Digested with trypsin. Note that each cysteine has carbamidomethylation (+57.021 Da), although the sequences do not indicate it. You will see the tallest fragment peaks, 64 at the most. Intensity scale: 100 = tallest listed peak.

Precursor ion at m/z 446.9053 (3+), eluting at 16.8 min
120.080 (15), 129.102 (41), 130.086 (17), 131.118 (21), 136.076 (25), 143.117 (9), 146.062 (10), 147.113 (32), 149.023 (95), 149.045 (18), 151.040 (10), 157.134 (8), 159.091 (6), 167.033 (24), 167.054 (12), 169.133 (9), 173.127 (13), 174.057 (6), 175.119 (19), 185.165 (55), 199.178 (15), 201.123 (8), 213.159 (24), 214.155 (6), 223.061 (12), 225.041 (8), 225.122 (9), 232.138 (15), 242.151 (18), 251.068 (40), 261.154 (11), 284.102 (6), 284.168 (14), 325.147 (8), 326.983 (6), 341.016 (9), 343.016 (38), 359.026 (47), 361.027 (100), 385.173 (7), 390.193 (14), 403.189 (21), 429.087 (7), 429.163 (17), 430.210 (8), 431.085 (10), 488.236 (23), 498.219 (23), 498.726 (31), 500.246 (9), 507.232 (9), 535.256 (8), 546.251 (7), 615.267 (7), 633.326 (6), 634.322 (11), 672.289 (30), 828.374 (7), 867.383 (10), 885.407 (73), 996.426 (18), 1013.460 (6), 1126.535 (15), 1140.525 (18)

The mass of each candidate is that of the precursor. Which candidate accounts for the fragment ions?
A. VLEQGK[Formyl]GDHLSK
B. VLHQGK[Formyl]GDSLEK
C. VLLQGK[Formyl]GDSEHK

Candidate C.

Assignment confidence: 90%
Fragment annotation:
147.113: y1 +K
284.168: y2 +H
500.246: y4 +SE
615.267: y5 +D
672.289: y6 +G
828.374: y7 +K[Formyl]
885.407: y8 +G
1013.460: y9 +Q
507.232: y9²⁺
1126.535: y10 +L
213.159: b2 +VL
129.102: y1-H2O
130.086: y1-NH3
867.383: y8-H2O
996.426: y9-NH3
498.219: y9-H2O²⁺
498.726: y9-NH3²⁺
185.165: a2